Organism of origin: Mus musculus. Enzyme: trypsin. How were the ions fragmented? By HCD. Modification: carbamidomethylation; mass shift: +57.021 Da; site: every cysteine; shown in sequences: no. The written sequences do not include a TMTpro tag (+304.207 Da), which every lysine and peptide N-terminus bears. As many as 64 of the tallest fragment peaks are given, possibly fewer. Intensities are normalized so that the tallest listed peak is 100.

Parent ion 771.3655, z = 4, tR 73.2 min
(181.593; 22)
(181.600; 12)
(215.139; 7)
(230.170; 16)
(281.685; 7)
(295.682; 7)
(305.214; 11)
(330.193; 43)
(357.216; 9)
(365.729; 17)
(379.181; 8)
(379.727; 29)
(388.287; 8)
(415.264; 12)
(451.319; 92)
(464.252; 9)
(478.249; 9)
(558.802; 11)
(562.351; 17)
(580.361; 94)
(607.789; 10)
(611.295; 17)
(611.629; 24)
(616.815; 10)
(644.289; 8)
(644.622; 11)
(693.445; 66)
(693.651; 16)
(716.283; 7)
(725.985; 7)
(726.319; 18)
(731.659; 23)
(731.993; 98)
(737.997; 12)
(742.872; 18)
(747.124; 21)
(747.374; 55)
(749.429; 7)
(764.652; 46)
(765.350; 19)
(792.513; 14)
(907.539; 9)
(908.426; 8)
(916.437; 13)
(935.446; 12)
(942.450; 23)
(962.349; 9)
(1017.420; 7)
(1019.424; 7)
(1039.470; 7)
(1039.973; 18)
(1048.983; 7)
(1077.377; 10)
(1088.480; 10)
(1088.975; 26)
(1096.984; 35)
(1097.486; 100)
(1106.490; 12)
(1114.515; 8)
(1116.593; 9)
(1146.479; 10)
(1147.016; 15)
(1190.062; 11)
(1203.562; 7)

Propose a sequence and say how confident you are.
RES(ph)VVSGDDRAEEDMDDVLEK (prob. 99%)

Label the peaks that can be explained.
y1 at 451.319 | y2 at 580.361 | y3 at 693.445 | y4 at 792.513 | y5 at 907.539 | b2(2+) at 295.682 | b3(2+) at 379.181 | b5(2+) at 478.249 | b8(2+) at 607.789 | y2-H2O at 562.351 | b3-H3PO4(2+) at 330.193 | b4-H3PO4(2+) at 379.727 | b8-H3PO4 at 1116.593 | b8-H3PO4(2+) at 558.802 | b14-H3PO4(2+) at 916.437 | b16-H3PO4(2+) at 1039.470 | b17-H3PO4(2+) at 1096.984 | whole tag at 305.214

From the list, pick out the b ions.
b2, b3, b5 and b8.

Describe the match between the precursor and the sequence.
Since the calculated m/z is 771.3687, the error works out to -4.2 ppm.